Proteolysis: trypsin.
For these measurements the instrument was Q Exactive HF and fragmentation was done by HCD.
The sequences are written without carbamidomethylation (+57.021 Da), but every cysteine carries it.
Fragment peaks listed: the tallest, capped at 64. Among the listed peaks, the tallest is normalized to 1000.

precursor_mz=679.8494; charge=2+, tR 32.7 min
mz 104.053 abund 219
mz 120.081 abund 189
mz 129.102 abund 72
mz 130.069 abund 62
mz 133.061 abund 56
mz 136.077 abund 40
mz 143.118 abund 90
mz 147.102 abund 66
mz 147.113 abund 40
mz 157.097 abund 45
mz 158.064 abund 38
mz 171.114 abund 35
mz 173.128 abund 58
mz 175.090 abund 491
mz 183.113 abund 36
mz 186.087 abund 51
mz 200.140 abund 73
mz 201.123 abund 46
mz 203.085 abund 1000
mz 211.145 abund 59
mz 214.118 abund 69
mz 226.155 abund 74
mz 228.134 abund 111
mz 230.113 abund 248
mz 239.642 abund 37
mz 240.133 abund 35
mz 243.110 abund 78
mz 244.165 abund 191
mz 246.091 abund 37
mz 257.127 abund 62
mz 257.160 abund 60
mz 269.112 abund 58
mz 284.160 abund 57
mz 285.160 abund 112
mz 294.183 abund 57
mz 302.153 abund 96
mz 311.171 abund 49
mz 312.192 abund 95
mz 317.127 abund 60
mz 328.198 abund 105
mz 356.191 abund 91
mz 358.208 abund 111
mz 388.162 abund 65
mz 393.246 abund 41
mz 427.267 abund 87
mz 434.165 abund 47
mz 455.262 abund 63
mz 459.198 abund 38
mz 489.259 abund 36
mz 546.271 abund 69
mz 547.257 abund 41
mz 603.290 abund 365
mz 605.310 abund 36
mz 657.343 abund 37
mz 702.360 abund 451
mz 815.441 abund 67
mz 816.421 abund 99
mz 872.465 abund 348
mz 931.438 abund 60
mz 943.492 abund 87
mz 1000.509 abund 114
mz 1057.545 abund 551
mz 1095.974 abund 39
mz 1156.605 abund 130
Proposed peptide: MAVGGAGIVGGMNPK
Reliability: near certain
Other contenders: none found
Monoisotopic mass: 1357.6846 Da
Backbone bonds with an ion: 10 of 14
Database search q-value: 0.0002
Peptide ends: one end was not made by the enzyme
Identified fragments: 104.053 is imm M, 129.102 is y1-H2O, 143.118 is internal AV-CO, 147.113 is y1, 157.097 is internal VG, 171.114 is internal AV, 175.090 is a2, 186.087 is internal GGA, 203.085 is b2, 214.118 is internal VGG, 226.155 is y2-H2O, 228.134 is internal AVG, 243.110 is internal GGAG, 244.165 is y2, 246.091 is internal MN, 302.153 is b3, 358.208 is y3, 546.271 is y5, 603.290 is y6, 657.343 is b8, 702.360 is y7, 815.441 is y8, 872.465 is y9, 1057.545 is y12, 1156.605 is y13